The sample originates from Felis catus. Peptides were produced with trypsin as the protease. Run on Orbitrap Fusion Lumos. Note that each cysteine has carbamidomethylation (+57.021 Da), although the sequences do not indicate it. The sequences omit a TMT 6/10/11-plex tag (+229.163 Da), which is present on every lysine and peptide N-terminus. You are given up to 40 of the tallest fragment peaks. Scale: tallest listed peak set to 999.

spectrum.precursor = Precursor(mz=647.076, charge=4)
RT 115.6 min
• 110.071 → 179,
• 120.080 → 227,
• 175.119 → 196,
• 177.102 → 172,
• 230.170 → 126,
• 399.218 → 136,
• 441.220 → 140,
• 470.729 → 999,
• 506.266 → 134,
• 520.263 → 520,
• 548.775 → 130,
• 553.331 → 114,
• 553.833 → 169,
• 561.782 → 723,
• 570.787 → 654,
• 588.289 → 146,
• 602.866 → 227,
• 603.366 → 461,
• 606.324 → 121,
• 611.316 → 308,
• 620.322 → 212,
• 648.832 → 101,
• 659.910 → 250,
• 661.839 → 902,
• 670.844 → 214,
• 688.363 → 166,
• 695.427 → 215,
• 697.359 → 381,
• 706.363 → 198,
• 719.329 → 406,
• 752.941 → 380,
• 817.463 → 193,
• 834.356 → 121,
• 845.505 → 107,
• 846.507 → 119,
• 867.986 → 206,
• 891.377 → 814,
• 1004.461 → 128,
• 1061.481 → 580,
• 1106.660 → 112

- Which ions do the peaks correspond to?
  110.071 [immonium H]; 120.080 [immonium F]; 175.119 [y(1)]; 230.170 [intact tag]; 441.220 [y(3)]; 470.729 [b(6)^2+]; 520.263 [b(7)^2+]; 561.782 [b(8)-H2O^2+]; 570.787 [b(8)^2+]; 588.289 [y(4)]; 611.316 [b(9)-H2O^2+]; 620.322 [b(9)^2+]; 661.839 [b(10)-H2O^2+]; 670.844 [b(10)^2+]; 688.363 [b(4)]; 697.359 [b(11)-H2O^2+]; 706.363 [b(11)^2+]; 719.329 [y(5)]; 834.356 [y(6)]; 891.377 [y(7)]; 1004.461 [y(8)]; 1061.481 [y(9)]

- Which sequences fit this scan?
  ALCNHDVTVTAIGIGDMFHER, 99%